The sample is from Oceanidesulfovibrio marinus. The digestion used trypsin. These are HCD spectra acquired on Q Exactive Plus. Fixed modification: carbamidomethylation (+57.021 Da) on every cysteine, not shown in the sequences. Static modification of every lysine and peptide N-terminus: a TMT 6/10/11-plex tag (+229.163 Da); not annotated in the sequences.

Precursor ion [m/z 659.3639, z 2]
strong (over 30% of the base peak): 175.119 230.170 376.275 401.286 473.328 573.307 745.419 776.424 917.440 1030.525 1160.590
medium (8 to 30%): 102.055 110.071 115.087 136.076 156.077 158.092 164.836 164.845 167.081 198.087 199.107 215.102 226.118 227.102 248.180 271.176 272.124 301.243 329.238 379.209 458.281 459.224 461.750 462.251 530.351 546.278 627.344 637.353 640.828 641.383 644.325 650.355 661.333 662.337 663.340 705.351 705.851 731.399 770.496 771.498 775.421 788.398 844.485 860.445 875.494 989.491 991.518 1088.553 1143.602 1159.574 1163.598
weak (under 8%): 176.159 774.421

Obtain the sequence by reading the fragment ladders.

The precursor ion (m/z 659.3639, charge 2+) has a neutral mass of 1316.713 Da.

y series read C-terminus first; origin at water plus a proton (19.018):
y1 175.119: +156.101 = R
y3 401.286: +226.167 = a gap consistent with L/I + L/I
y ion 745.419: +344.133 = an unassigned stretch
y ion 860.445: +115.026 = D
y ion 989.491: +129.046 = E
From the last y ion up to MH+: 328.23 = V with the terminal +229.16

The b series is read from the N-terminus and starts from a proton (1.007):
b1 329.238: +328.231 = V with the terminal +229.16
b2 458.281: +129.043 = E
b3 573.307: +115.026 = D
b5 788.398: +215.091 = a mass that would fit N + T, or Q + S
b6 917.440: +129.042 = E
b7 1030.525: +113.085 = L/I
b8 1143.602: +113.077 = L/I
Delta (MH+ - H2O - last b): 156.11 = R

These steps get as far as VED[gap 215.091]ELLR, leaving the gaps open. L is written for L/I.

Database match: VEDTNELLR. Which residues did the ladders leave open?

215.091 Da is TN, whose residues add up to 215.091.
Its calculated mass is 1316.714 Da, and the precursor gives 1316.713.

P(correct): 0.99
Peak identities: imm E (102.06), y1-NH3 (158.09), y1 (175.12), whole tag (230.17), y2-NH3 (271.18), a1 (301.24), b1 (329.24), y3 (401.29), b2 (458.28), b3 (573.31), y5-NH3 (627.34), prec-H2O++ (650.36), y6 (745.42), b5 (788.40), y7 (860.45), b6 (917.44), y8 (989.49), b7 (1030.53), b8 (1143.60)